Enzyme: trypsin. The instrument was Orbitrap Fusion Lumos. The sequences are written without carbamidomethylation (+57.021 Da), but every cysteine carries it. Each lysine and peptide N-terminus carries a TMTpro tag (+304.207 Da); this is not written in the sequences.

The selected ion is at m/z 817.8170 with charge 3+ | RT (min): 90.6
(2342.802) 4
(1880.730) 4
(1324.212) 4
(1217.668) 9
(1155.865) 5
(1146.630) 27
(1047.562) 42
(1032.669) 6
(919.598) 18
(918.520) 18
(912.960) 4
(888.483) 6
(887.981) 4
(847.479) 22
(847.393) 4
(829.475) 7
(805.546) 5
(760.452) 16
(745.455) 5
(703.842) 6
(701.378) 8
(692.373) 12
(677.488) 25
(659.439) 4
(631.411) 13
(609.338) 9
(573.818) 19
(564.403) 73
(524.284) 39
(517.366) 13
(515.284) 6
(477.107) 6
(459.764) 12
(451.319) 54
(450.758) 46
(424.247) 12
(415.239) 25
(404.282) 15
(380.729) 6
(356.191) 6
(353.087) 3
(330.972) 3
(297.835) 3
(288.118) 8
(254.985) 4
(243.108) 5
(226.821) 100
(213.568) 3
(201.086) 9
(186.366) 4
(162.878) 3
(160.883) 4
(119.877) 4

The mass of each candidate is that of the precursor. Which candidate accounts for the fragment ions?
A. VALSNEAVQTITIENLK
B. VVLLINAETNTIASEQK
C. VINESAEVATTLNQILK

VINESAEVATTLNQILK, choice C. Matched b and y ions per candidate: 4 for A, 3 for B and 14 for C.

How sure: almost certain, 99%
Interpreted peaks: internal AE 201.086; internal NQ 243.108; internal ESA 288.118; internal LNQ 356.191; b1 404.282; y1 451.319; b2 517.366; y2 564.403; b3 631.411; y3 677.488; b4 760.452; y4 805.546; b5-H2O 829.475; b5 847.479; b6 918.520; y6 1032.669; b7 1047.562; b8 1146.630; b9 1217.668